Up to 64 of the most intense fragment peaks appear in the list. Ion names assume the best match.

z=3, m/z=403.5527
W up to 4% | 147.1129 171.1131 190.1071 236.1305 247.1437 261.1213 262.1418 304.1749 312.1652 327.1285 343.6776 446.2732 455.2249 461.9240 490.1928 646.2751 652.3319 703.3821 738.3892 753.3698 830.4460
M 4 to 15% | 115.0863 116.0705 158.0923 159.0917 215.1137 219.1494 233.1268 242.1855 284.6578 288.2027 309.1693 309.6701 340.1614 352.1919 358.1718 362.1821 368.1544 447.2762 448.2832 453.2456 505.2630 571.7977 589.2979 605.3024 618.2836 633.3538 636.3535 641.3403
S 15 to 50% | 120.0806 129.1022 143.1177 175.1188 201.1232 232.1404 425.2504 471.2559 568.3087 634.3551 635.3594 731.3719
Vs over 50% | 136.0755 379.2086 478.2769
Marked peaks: 120.0806 = immonium F | 136.0755 = immonium Y | 158.0923 = y1-17 | 175.1188 = y1 | 190.1071 = y3^2+ | 215.1137 = y2-17 | 219.1494 = internal-VF-28 | 232.1404 = y2 | 233.1268 = internal-PY-28 | 236.1305 = b5^2+ | 242.1855 = b2 | 247.1437 = internal-VF | 261.1213 = internal-PY | 284.6578 = b6^2+ | 327.1285 = internal-GGDP | 358.1718 = internal-KGGD | 362.1821 = y3-17 | 379.2086 = y3 | 453.2456 = b5-18 | 471.2559 = b5 | 478.2769 = y4 | 568.3087 = b6 | 641.3403 = y5 | 731.3719 = b7 | 738.3892 = y6 | 830.4460 = b8
Candidate: LKGGDPYVFGR - confident
Mods: none
Calculated monoisotopic mass: 1207.6350 Da
Matched intensity: 63%
Measured neutral mass: 1207.636 Da
Stretches of unproven order: L1-K2, G3-D5

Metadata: The sample comes from Akkermansia muciniphila ATCC BAA-835. Enzymatic digestion was performed using trypsin. Fragmentation was carried out by HCD, with Orbitrap Exploris 480 as the instrument.